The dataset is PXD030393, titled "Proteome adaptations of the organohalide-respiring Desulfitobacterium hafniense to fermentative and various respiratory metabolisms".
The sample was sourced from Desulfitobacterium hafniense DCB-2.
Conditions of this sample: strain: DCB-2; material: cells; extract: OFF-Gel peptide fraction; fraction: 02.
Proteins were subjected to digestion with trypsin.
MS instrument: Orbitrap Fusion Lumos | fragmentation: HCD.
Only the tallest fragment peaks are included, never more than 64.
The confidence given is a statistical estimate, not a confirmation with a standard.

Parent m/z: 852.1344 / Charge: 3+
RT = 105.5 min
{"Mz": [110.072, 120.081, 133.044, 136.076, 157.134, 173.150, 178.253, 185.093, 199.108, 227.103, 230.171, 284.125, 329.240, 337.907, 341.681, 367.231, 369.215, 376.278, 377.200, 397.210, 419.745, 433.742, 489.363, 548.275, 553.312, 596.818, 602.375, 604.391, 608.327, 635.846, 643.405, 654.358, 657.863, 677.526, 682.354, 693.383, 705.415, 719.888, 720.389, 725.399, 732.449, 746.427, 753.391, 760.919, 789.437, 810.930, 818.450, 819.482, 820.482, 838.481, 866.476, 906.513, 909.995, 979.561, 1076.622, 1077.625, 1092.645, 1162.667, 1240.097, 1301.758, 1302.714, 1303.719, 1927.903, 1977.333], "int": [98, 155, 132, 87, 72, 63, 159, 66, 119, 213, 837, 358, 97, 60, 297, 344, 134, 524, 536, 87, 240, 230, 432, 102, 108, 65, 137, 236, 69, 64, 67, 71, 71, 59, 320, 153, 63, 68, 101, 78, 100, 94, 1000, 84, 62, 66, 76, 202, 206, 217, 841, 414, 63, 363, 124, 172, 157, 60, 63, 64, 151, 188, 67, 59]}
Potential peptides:
- [+229.1629]-HWEAIILC[+57.0215]PEGLSSQDLK[+229.1629]: 0.99
Mods: a TMT 6/10/11-plex tag on the N-terminus, carbamidomethylation on C8 and a TMT 6/10/11-plex tag on K18
Theoretical neutral mass: 2553.3667 Da
Error: +5.7 ppm
Matched intensity: 74%
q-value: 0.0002
Peak annotations:
ion	m/z
imm H	110.072
imm C(cam)	133.044
PE-CO internal	199.108
PE internal	227.103
cleaved tag	230.171
PEG internal	284.125
b3++	341.681
b1	367.231
y1	376.278
b4++	377.200
PEGL internal	397.210
b5++	433.742
y2	489.363
b2	553.312
y3	604.391
a3	654.358
b3	682.354
a4	725.399
y4	732.449
b4	753.391
y5	819.482
y5 isotope	820.482
a5	838.481
b5	866.476
y6	906.513
b6	979.561
y8	1076.622
b7	1092.645
y10	1302.714
y10 isotope	1303.719